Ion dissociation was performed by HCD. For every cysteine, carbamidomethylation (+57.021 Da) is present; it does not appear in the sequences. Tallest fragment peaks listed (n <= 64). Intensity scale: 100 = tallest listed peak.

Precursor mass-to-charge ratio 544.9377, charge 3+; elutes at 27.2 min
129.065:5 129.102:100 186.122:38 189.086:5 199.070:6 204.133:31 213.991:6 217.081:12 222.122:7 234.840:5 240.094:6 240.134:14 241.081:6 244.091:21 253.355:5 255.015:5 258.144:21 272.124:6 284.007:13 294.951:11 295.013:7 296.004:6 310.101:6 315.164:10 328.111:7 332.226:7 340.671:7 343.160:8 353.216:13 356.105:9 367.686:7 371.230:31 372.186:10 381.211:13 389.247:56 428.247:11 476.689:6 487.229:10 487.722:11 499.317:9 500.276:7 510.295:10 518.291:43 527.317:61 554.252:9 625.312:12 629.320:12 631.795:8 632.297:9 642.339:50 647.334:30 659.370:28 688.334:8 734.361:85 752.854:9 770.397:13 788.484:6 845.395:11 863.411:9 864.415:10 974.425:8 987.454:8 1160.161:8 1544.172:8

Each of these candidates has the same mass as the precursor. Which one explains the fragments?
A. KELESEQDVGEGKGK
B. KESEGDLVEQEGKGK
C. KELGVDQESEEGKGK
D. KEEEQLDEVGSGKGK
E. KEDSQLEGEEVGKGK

Chosen: C (KELGVDQESEEGKGK).

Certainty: very high
Interpreted peaks: 129.102 = y1-H2O+, 186.122 = y2-H2O+, 189.086 = internal ES-CO, 199.070 = internal ES-H2O, 204.133 = y2+, 217.081 = internal ES, 240.134 = b2-H2O+, 244.091 = internal DQ, 258.144 = b2+, 272.124 = internal GVD, 315.164 = y6-H2O++, 332.226 = y3+, 343.160 = internal VDQ, 353.216 = b3-H2O+, 367.686 = y7++, 371.230 = b3+, 372.186 = internal EGKG, 389.247 = y4+, 428.247 = b4+, 487.229 = y9-H2O++, 487.722 = y9-NH3++, 500.276 = y5-H2O+, 510.295 = b5-NH3+, 518.291 = y5+, 527.317 = b5+, 625.312 = b6-NH3+, 629.320 = y6-H2O+, 631.795 = y12++, 632.297 = y12++ isotope, 642.339 = b6+, 647.334 = y6+, 688.334 = y13++, 734.361 = y7+, 752.854 = y14++, 770.397 = b7+, 845.395 = y8-H2O+, 863.411 = y8+, 974.425 = y9-NH3+